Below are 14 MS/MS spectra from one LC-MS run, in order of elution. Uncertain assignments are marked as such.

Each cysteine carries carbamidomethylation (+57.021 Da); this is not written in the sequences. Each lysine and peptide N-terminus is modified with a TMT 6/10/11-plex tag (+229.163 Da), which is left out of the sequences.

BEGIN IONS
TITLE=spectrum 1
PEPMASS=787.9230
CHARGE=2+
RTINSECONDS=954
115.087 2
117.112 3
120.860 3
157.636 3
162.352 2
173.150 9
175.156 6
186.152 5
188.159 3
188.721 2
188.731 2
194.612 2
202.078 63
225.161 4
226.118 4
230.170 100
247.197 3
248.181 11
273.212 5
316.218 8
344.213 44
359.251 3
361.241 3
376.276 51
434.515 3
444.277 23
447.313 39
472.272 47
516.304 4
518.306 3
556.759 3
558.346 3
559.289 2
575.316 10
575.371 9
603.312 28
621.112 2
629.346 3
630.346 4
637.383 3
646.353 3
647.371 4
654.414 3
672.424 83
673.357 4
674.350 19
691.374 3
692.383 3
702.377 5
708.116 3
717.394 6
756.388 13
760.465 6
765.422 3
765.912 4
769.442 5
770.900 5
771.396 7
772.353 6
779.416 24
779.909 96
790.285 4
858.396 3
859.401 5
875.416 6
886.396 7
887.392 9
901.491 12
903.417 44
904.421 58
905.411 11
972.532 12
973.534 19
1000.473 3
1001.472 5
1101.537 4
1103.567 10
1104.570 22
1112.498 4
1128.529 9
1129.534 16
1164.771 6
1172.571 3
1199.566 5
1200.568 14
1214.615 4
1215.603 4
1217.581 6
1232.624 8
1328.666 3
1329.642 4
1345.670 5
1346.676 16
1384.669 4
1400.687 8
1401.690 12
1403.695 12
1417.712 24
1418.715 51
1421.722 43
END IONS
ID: NQMADNPQAK (prob. 0.99)
Modified residues: only the fixed ones
Bonds covered: 8 of 9
From protein: Aminopeptidase N (EU348_04220, A0A411DJC4)
Fragment annotation:
230.170: intact tag
316.218: a1
344.213: b1
359.251: y1-NH3
376.276: y1
444.277: a2
447.313: y2
472.272: b2
558.346: y3-NH3
575.316: a3
575.371: y3
603.312: b3
646.353: a4
654.414: y4-H2O
672.424: y4
674.350: b4
769.442: y5-NH3
772.353: b5-NH3
779.416: prec-NH3++
886.396: b6-NH3
901.491: y6
903.417: b6
972.532: y7
1000.473: b7
1103.567: y8
1128.529: b8
1199.566: b9

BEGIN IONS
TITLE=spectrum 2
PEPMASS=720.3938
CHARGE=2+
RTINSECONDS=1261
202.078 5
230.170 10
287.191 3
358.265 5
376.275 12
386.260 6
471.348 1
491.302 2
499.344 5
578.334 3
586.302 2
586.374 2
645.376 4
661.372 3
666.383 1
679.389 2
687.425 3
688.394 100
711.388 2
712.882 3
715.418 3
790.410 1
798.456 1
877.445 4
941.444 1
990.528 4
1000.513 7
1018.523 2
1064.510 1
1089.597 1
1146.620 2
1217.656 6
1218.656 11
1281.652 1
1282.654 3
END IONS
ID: GVLSEM(ox)SDK (prob. 0.99)
Modified residues: oxidation on M6
Bonds covered: 8 of 8
Fragment annotation:
230.170: intact tag
287.191: b1
358.265: a2
376.275: y1
386.260: b2
471.348: a3
491.302: y2
499.344: b3
578.334: y3
586.374: b4
661.372: y4-CH4SO
687.425: a5
688.394: prec-CH4SO++
711.388: prec-H2O++
715.418: b5
790.410: y5-CH4SO
798.456: b6-CH4SO
877.445: y6-CH4SO
941.444: y6
990.528: y7-CH4SO
1000.513: b8-CH4SO
1064.510: b8
1089.597: y8-CH4SO

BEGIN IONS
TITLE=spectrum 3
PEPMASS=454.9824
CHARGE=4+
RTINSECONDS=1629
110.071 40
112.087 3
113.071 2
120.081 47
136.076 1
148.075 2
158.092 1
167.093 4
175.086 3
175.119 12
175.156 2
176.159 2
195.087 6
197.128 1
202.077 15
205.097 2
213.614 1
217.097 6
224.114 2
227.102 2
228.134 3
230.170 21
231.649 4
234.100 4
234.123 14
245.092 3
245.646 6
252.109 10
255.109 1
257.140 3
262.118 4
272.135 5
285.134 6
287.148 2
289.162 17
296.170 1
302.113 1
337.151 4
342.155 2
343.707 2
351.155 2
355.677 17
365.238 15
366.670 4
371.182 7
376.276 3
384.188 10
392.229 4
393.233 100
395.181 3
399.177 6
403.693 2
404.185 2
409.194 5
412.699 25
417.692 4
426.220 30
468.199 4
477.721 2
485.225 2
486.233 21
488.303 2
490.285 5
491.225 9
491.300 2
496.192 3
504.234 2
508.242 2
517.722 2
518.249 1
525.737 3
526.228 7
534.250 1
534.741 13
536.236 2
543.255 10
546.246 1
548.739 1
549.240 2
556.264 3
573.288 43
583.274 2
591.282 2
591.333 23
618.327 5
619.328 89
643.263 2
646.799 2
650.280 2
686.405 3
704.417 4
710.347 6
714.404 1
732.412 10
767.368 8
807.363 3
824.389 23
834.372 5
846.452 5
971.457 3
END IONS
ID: YPEINFGGHFHNR (prob. 0.99)
Modified residues: only the fixed ones
Bonds covered: 12 of 12
From protein: Hydroxymethylglutaryl-CoA lyase (EG352_15390, A0A1Z3W6E8)
Fragment annotation:
110.071: immonium H
112.087: immonium R-NH3
120.081: immonium F
136.076: immonium Y
158.092: y1-NH3
167.093: int(GH-CO)
175.119: y1
195.087: int(GH)
205.097: int(FG)
213.614: y3++
224.114: int(HN-CO)
227.102: int(PE)
228.134: int(IN)
230.170: intact tag
234.123: int(NF-CO)
252.109: int(HN)
257.140: int(HF-CO)
262.118: int(NF)
272.135: y2-NH3
285.134: int(HF)
287.148: y4++
289.162: y2
342.155: int(GHF)
355.677: y5++
365.238: a1
384.188: y6++
393.233: b1
399.177: int(FHN)
404.185: y7-NH3++
409.194: y3-NH3
412.699: y7++
426.220: y3
477.721: y8-NH3++
486.233: y8++
490.285: b2
534.741: y9-NH3++
536.236: int(HFHN)
543.255: y9++
556.264: y4-NH3
573.288: y4
591.282: y10-NH3++
591.333: a3
619.328: b3
704.417: a4
710.347: y5
714.404: b4-H2O
732.412: b4
767.368: y6
807.363: y7-NH3
824.389: y7
846.452: b5
971.457: y8

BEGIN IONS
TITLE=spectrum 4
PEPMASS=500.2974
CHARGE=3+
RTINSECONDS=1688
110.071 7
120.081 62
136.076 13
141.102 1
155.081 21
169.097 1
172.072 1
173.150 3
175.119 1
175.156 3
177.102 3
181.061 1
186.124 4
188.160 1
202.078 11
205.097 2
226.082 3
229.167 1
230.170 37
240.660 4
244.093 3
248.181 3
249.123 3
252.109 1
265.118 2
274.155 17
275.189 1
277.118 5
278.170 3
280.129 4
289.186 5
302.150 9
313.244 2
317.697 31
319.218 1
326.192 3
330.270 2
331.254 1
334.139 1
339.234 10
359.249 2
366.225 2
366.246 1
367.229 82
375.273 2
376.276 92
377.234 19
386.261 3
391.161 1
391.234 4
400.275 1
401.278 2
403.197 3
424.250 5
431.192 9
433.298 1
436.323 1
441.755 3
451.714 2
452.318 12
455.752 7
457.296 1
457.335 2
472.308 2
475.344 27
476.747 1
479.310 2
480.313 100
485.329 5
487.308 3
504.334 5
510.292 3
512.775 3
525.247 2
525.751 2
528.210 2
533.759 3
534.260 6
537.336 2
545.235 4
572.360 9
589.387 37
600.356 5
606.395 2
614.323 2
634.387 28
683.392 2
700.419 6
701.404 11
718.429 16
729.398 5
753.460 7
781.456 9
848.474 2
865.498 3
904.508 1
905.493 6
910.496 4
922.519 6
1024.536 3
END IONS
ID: HIPGFENVK (prob. 0.99)
Modified residues: only the fixed ones
Bonds covered: 8 of 8
Fragment annotation:
110.071: immonium H
120.081: immonium F
155.081: int(PG)
177.102: int(GF-CO)
205.097: int(GF)
226.082: int(EN-H2O)
230.170: intact tag
240.660: b2++
244.093: int(EN)
249.123: int(FE-CO)
277.118: int(FE)
289.186: b3++
302.150: int(PGF)
317.697: b4++
334.139: int(GFE)
339.234: a1
359.249: y1-NH3
367.229: b1
376.276: y1
391.161: int(FEN)
391.234: b5++
424.250: y5-H2O++
431.192: int(PGFE)
452.318: a2
455.752: b6++
457.335: y2-H2O
475.344: y2
480.313: b2
510.292: y7++
512.775: b7++
545.235: int(PGFEN)
572.360: y3-NH3
589.387: y3
606.395: a4
634.387: b4
700.419: y4-H2O
701.404: y4-NH3
718.429: y4
753.460: a5
781.456: b5
848.474: y5-NH3
865.498: y5
904.508: y6-H2O
905.493: y6-NH3
910.496: b6
922.519: y6
1024.536: b7

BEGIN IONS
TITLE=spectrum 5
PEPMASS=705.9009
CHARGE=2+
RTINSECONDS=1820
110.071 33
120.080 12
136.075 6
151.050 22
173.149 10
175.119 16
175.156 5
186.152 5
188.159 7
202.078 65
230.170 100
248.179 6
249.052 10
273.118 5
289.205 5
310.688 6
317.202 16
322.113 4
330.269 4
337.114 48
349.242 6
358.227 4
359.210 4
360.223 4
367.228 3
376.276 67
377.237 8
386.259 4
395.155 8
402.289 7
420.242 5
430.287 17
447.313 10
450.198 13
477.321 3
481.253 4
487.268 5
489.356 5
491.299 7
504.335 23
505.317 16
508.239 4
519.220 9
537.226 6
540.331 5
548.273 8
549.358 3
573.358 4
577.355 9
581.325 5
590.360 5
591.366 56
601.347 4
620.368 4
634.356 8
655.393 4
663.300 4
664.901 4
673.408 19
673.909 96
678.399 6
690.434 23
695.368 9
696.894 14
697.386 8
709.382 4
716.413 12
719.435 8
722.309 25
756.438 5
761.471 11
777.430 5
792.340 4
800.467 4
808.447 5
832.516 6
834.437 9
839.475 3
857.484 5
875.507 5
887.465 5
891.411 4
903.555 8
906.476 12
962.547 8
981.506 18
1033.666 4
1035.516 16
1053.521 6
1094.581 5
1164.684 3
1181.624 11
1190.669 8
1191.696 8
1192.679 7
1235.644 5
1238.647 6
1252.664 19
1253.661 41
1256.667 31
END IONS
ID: SLFEAEEK (prob. 0.95)
Modified residues: only the fixed ones
Bonds covered: 6 of 7
Fragment annotation:
120.080: immonium F
230.170: intact tag
289.205: a1
317.202: b1
376.276: y1
402.289: a2
430.287: b2
505.317: y2
549.358: a3
577.355: b3
634.356: y3
696.894: prec-H2O++
697.386: prec-NH3++
777.430: b5
834.437: y5
906.476: b6
981.506: y6
1035.516: b7
1094.581: y7

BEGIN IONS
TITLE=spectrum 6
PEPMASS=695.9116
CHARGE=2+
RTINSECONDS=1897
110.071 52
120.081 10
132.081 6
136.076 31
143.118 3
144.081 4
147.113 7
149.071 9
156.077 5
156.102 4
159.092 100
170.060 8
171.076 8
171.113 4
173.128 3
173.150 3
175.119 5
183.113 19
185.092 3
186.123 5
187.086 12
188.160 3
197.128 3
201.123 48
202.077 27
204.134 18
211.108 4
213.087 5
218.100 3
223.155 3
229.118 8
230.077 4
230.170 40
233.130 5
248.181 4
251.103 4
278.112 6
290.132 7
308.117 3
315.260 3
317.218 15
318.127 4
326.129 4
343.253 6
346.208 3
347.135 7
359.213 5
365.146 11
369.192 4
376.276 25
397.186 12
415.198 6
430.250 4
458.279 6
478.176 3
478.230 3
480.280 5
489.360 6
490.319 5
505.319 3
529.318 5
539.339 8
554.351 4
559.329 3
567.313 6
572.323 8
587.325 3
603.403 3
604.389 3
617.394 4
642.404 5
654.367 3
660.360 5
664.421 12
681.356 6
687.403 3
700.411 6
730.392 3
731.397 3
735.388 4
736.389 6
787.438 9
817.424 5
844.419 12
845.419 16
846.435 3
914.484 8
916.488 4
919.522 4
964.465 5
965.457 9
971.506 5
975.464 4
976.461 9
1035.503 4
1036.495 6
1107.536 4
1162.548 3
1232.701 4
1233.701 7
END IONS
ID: ELSLDEVK (prob. 0.60); alternatively EISLDEVK (prob. 0.30)
Leucine and isoleucine cannot be told apart here.
Fragment annotation (first sequence):
230.170: intact tag
359.213: b1
376.276: y1
559.329: b3
604.389: y3
687.403: prec-NH3++
787.438: b5
916.488: b6
919.522: y6

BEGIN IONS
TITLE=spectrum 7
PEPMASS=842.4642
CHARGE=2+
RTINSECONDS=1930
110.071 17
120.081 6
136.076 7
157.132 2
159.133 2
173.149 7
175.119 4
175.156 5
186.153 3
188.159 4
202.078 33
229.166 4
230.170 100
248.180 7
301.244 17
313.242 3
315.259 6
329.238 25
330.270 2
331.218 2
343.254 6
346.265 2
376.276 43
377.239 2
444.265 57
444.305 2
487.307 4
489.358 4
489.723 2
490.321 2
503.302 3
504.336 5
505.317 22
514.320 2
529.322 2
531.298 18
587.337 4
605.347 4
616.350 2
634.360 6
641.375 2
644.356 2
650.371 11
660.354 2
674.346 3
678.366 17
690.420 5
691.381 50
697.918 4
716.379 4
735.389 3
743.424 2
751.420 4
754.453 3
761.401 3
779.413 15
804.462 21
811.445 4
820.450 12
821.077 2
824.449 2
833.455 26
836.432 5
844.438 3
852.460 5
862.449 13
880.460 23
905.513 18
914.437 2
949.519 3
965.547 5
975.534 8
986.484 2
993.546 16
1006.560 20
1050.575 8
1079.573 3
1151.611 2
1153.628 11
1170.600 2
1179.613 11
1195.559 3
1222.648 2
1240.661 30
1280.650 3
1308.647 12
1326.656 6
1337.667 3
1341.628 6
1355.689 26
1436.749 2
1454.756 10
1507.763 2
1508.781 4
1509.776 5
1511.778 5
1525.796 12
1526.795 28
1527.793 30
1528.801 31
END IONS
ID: VDSFTTIGEEK (prob. 0.99)
Modified residues: only the fixed ones
Bonds covered: 10 of 10
Fragment annotation:
120.081: immonium F
230.170: intact tag
301.244: a1
329.238: b1
376.276: y1
444.265: b2
487.307: y2-H2O
503.302: a3
505.317: y2
531.298: b3
616.350: y3-H2O
634.360: y3
650.371: a4
660.354: b4-H2O
678.366: b4
691.381: y4
751.420: a5
761.401: b5-H2O
779.413: b5
804.462: y5
833.455: prec-H2O++
852.460: a6
862.449: b6-H2O
880.460: b6
905.513: y6
965.547: a7
975.534: b7-H2O
993.546: b7
1006.560: y7
1050.575: b8
1151.611: a9
1153.628: y8
1179.613: b9
1222.648: y9-H2O
1240.661: y9
1280.650: a10
1308.647: b10
1337.667: y10-H2O
1355.689: y10

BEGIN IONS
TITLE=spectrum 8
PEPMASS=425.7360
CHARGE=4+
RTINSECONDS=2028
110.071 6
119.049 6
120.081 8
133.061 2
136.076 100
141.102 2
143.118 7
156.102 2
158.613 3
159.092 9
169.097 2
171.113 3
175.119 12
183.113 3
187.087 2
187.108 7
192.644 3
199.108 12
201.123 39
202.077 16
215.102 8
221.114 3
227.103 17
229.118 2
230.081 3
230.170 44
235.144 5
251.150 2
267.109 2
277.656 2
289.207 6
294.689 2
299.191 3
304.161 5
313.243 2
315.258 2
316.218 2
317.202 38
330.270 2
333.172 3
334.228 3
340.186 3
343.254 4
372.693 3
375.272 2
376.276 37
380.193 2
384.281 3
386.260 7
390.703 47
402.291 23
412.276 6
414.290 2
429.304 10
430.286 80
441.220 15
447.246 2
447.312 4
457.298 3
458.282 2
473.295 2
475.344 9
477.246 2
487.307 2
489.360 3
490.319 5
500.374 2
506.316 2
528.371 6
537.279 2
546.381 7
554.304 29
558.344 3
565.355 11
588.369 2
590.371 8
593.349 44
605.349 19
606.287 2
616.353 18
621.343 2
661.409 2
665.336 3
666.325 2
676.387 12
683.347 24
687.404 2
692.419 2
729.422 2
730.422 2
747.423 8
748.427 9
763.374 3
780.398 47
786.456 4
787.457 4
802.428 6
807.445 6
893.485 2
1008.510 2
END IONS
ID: SIYVDLPELHER (prob. 0.99)
Modified residues: only the fixed ones
Bonds covered: 11 of 11
Fragment annotation:
110.071: immonium H
136.076: immonium Y
175.119: y1
187.108: int(VD-CO)
199.108: int(PE-CO)
201.123: int(DL-CO)
215.102: int(VD)
221.114: y3++
227.103: int(PE)
229.118: int(DL)
230.170: intact tag
251.150: int(LH)
267.109: int(HE)
277.656: y4++
289.207: a1
304.161: y2
317.202: b1
333.172: y5-H2O++
340.186: int(LPE)
380.193: int(ELH)
390.703: y6++
402.291: a2
412.276: b2-H2O
430.286: b2
441.220: y3
447.246: y7++
477.246: int(PELH)
537.279: y4-NH3
554.304: y4
565.355: a3
593.349: b3
606.287: int(PELHE)
665.336: y5-H2O
666.325: y5-NH3
683.347: y5
692.419: b4
763.374: y6-NH3
780.398: y6
807.445: b5
893.485: y7
1008.510: y8

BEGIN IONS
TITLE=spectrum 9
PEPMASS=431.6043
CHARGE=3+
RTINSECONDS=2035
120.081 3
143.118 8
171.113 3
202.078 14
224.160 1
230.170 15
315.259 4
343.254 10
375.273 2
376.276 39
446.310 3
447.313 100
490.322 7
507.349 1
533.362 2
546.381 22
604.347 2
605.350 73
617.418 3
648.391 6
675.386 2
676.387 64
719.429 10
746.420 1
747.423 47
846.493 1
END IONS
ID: LFDAAVAK (prob. 0.99)
Modified residues: only the fixed ones
Bonds covered: 7 of 7
Fragment annotation:
120.081: immonium F
143.118: int(AV-CO)
171.113: int(AV)
224.160: y2++
230.170: intact tag
315.259: a1
343.254: b1
376.276: y1
447.313: y2
490.322: b2
546.381: y3
605.350: b3
617.418: y4
648.391: a4
676.387: b4
719.429: a5
747.423: b5
846.493: b6

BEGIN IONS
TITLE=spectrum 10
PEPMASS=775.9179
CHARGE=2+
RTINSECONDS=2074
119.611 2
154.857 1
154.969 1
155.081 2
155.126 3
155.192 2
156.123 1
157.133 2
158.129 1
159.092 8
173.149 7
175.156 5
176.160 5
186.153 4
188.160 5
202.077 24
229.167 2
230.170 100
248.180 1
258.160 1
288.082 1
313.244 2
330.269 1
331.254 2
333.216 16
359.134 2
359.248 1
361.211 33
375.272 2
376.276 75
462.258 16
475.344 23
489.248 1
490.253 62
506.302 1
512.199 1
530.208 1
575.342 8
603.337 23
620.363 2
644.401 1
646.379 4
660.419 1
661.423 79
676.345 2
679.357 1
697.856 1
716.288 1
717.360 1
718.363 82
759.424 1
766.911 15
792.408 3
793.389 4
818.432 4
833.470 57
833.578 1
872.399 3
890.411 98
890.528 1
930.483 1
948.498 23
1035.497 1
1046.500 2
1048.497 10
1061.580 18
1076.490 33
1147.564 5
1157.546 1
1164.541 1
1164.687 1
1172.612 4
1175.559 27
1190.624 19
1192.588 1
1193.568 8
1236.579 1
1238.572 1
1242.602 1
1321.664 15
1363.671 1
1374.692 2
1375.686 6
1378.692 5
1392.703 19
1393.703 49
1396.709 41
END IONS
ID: MEIDGDWVK (prob. 0.99)
Modified residues: only the fixed ones
Bonds covered: 7 of 8
Fragment annotation:
159.092: immonium W
230.170: intact tag
288.082: int(DGD)
333.216: a1
359.134: int(GDW)
359.248: y1-NH3
361.211: b1
376.276: y1
462.258: a2
475.344: y2
490.253: b2
575.342: a3
603.337: b3
644.401: y3-NH3
661.423: y3
718.363: b4
759.424: y4-NH3
766.911: prec-H2O++
833.470: y5
872.399: b6-H2O
890.411: b6
930.483: y6-H2O
948.498: y6
1048.497: a7
1061.580: y7
1076.490: b7
1147.564: a8
1157.546: b8-H2O
1172.612: y8-H2O
1175.559: b8
1190.624: y8

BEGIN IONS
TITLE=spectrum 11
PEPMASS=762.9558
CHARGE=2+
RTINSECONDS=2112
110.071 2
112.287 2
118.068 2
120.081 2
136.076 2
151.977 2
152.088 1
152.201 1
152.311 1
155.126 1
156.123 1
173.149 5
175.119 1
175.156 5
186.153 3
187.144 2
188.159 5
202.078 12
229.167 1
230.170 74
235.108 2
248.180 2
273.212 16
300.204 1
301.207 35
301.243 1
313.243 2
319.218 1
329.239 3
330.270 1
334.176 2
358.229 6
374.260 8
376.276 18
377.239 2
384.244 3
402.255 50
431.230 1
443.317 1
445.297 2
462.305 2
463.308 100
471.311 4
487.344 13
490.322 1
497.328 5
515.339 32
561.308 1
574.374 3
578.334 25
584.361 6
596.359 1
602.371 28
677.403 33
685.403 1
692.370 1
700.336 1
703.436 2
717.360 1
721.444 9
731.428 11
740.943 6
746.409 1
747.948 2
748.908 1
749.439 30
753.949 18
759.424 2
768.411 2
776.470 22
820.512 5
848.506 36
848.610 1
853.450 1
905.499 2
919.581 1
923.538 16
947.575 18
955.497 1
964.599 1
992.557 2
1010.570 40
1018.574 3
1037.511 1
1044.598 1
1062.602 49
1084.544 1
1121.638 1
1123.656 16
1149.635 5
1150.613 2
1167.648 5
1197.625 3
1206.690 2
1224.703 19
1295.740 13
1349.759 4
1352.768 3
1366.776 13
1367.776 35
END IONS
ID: ATLSFVVDSK (prob. 0.50); alternatively ATISFVVDSK (prob. 0.50)
Leucine and isoleucine cannot be told apart here.
Fragment annotation (first sequence):
120.081: immonium F
230.170: intact tag
235.108: int(SF)
273.212: a1
301.207: b1
334.176: int(SFV)
374.260: a2
376.276: y1
384.244: b2-H2O
402.255: b2
445.297: y2-H2O
463.308: y2
487.344: a3
497.328: b3-H2O
515.339: b3
561.308: y3-NH3
574.374: a4
578.334: y3
584.361: b4-H2O
602.371: b4
677.403: y4
721.444: a5
731.428: b5-H2O
749.439: b5
753.949: prec-H2O++
776.470: y5
820.512: a6
848.506: b6
919.581: a7
923.538: y6
947.575: b7
992.557: y7-H2O
1010.570: y7
1044.598: b8-H2O
1062.602: b8
1121.638: a9
1123.656: y8
1149.635: b9
1206.690: y9-H2O
1224.703: y9

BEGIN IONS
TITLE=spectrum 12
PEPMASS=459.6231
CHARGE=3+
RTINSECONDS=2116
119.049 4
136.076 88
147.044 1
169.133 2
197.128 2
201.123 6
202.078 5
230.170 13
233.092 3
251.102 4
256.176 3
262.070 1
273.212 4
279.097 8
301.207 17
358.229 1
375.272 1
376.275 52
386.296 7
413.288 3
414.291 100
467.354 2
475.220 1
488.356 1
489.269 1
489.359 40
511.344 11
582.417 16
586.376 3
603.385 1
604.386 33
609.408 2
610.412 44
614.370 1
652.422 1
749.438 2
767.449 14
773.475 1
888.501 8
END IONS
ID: ALPVYDLK (prob. 0.99)
Modified residues: only the fixed ones
Bonds covered: 7 of 7
Fragment annotation:
136.076: immonium Y
169.133: int(PV-CO)
197.128: int(PV)
230.170: intact tag
251.102: int(YD-CO)
273.212: a1
279.097: int(YD)
301.207: b1
376.275: y1
386.296: a2
414.291: b2
475.220: int(PVYD)
489.359: y2
511.344: b3
582.417: a4
586.376: y3-H2O
604.386: y3
610.412: b4
749.438: y4-H2O
767.449: y4
773.475: b5
888.501: b6

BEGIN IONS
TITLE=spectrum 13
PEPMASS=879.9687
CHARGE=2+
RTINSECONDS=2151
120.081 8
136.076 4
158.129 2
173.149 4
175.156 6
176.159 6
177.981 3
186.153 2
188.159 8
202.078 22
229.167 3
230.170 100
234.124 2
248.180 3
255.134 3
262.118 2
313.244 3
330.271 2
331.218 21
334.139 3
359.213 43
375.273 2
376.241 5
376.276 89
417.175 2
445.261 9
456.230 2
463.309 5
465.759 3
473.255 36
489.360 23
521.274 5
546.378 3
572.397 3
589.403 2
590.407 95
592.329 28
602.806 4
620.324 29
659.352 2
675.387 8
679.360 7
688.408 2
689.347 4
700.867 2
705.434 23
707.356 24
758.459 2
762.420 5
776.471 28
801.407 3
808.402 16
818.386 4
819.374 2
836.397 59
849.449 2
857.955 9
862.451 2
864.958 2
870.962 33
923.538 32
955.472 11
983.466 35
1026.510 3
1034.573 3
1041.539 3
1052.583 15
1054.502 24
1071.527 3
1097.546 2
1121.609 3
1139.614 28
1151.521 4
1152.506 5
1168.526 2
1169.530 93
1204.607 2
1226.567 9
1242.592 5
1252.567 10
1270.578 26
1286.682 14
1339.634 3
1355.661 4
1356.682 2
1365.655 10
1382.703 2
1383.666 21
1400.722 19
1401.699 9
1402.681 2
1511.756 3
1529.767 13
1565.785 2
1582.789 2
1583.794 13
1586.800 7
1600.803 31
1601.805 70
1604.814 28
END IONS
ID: ENFSEFADTIK (prob. 0.99)
Modified residues: only the fixed ones
Bonds covered: 10 of 10
Fragment annotation:
120.081: immonium F
230.170: intact tag
234.124: int(NF-CO)
262.118: int(NF)
331.218: a1
334.139: int(FAD)
359.213: b1
376.276: y1
445.261: a2
456.230: b2-NH3
473.255: b2
489.360: y2
572.397: y3-H2O
590.407: y3
592.329: a3
620.324: b3
679.360: a4
688.408: y4-NH3
689.347: b4-H2O
700.867: y10++
705.434: y4
707.356: b4
758.459: y5-H2O
776.471: y5
808.402: a5
818.386: b5-H2O
819.374: b5-NH3
836.397: b5
870.962: prec-H2O++
923.538: y6
955.472: a6
983.466: b6
1026.510: a7
1034.573: y7-H2O
1052.583: y7
1054.502: b7
1121.609: y8-H2O
1139.614: y8
1151.521: b8-H2O
1152.506: b8-NH3
1169.530: b8
1252.567: b9-H2O
1270.578: b9
1286.682: y9
1355.661: a10
1365.655: b10-H2O
1382.703: y10-H2O
1383.666: b10
1400.722: y10

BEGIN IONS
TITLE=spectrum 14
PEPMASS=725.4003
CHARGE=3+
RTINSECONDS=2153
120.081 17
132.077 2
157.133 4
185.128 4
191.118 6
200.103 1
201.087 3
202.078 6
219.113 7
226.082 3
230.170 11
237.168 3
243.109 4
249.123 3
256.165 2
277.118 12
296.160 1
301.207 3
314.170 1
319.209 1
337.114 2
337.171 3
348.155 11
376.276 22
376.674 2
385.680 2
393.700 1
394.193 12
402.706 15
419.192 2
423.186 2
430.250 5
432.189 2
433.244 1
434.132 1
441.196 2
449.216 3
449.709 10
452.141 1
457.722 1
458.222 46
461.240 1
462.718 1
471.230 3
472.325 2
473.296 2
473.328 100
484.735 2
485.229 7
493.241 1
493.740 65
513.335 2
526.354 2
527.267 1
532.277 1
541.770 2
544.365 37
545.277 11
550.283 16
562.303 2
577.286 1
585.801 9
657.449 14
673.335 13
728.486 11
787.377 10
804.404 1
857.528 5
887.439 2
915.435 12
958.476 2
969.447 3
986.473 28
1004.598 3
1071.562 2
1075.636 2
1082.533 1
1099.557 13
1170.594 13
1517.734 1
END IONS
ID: AEDQNQALAFEAIAPK (prob. 0.99)
Modified residues: only the fixed ones
Bonds covered: 15 of 15
From protein: Hemin-degrading factor (EU348_08910, A0A411DLP5)
Fragment annotation:
120.081: immonium F
157.133: int(AL-CO)
185.128: int(AL)
191.118: int(AF-CO)
200.103: int(QA)
201.087: int(EA)
219.113: int(AF)
230.170: intact tag
237.168: y2++
243.109: int(QN)
249.123: int(FE-CO)
256.165: int(ALA)
277.118: int(FE)
296.160: int(EAI-H2O)
301.207: b1
314.170: int(EAI)
348.155: int(AFE)
376.276: y1
419.192: int(AFEA)
430.250: b2
461.240: int(LAFE)
473.328: y2
526.354: y3-H2O
527.267: b3-H2O
544.365: y3
545.277: b3
657.449: y4
673.335: b4
728.486: y5
787.377: b5
857.528: y6
887.439: a6
915.435: b6
958.476: a7
969.447: b7-NH3
986.473: b7
1004.598: y7
1071.562: a8
1075.636: y8
1082.533: b8-NH3
1099.557: b8
1170.594: b9
1517.734: b12

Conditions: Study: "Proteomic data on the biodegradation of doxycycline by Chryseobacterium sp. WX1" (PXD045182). Species of origin: Chryseobacterium sp. P567. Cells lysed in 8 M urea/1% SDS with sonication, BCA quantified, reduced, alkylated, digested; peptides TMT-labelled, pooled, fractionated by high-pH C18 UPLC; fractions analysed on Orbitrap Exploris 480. Digest: trypsin. Measured on Orbitrap Exploris 480 (HCD).